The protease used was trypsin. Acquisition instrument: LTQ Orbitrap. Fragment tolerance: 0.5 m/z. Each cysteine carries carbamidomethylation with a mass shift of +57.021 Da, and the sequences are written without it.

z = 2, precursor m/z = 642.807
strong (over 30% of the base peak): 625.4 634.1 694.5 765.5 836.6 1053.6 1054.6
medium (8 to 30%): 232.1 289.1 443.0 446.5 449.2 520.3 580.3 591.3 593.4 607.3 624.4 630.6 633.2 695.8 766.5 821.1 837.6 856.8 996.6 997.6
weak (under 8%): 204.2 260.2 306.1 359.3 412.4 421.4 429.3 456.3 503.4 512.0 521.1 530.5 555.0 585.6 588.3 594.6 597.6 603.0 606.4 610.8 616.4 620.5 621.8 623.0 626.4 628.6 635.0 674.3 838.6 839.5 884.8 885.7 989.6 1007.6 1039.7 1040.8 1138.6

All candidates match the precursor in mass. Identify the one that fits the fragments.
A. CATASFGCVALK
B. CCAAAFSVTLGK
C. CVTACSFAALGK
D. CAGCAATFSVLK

Candidate D: CAGCAATFSVLK.

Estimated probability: 0.99
Peaks accounted for: 204.2 a2+, 232.1 b2+, 260.2 y2+, 289.1 b3+, 359.3 y3+, 429.3 y4-NH3+, 446.5 y4+, 449.2 b4+, 520.3 b5+, 521.1 b5+ iso1, 591.3 b6+, 593.4 y5+, 594.6 y5+ iso1, 634.1 prec-H2O++, 674.3 b7-H2O+, 694.5 y6+, 765.5 y7+, 766.5 y7+ iso1, 836.6 y8+, 837.6 y8+ iso1, 996.6 y9+, 997.6 y9+ iso1, 1007.6 b10-H2O+, 1053.6 y10+, 1054.6 y10+ iso1, 1138.6 b11+